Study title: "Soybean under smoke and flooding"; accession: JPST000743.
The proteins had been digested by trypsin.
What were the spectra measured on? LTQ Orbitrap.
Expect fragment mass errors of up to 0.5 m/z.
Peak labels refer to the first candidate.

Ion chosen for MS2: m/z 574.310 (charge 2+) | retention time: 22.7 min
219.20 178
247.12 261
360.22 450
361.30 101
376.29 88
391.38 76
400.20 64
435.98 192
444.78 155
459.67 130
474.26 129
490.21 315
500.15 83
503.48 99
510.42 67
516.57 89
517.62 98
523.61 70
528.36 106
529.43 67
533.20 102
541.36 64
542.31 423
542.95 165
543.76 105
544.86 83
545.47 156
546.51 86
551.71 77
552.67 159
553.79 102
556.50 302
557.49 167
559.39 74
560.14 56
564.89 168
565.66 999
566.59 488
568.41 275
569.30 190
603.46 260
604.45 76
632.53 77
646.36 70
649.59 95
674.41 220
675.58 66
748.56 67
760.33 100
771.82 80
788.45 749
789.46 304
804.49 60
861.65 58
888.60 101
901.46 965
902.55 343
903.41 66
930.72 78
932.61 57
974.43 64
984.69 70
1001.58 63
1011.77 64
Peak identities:
376.29,y4+
490.21,y5+ +N
603.46,y6+ +L
674.41,y7+ +A
788.45,y8+ +N
901.46,y9+ +I
247.12,b2+ +M[Oxidation]V
360.22,b3+ +I
474.26,b4+ +N
1001.58,b10+
528.36,b5-NH3+
219.20,a2+
565.66,precursor-H2O++
361.30,b3+ M+1
604.45,y6+ M+1
675.58,y7+ M+1
789.46,y8+ M+1
902.55,y9+ M+1
Potential peptides:
1. M[Oxidation]VINALNSAAK (high)
Mods: oxidation on M1
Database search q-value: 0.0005
Neutral mass: 1146.605 Da
Residues the ladder does not order: M1-V2, S8-A10